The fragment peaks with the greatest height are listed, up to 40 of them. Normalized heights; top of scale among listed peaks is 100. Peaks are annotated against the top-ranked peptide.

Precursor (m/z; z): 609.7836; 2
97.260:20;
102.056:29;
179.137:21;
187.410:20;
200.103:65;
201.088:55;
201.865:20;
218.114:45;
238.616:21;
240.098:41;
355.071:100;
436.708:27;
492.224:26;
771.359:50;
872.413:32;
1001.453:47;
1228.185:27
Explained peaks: E immonium 102.056 | y2-H2O 200.103 | y2-NH3 201.088 | y2 218.114 | b7^2 436.708 | b8-H2O^2 492.224 | b6 771.359 | b7 872.413 | b8 1001.453
Best hit: KEQEQQTEQA, 90%
Modified residues: none
Molecular formula: C48H79N15O22
Precursor mass error: +0.2 ppm
From protein: Polyadenylate-binding protein, cytoplasmic and nuclear (PAB1, P04147)
Order taken from the database: K1-Q6, Q9-A10

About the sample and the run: Source species: Saccharomyces cerevisiae. The study asks how nucleocytoplasmic shuttling of the yeast mRNA decay factor Xrn1, imported by the karyopherin Kap120 through two nuclear localization sequences, controls mRNA synthesis and decay. Proteomics runs profile the interactome of FLAG-tagged Xrn1 purified from yeast. Sample conditions: treatment: anti-FLAG pull-down (bait Xrn1-FLAG); extract: SDS-PAGE in-gel tryptic digest. The enzyme used for digestion was trypsin. These are HCD spectra acquired on Q Exactive.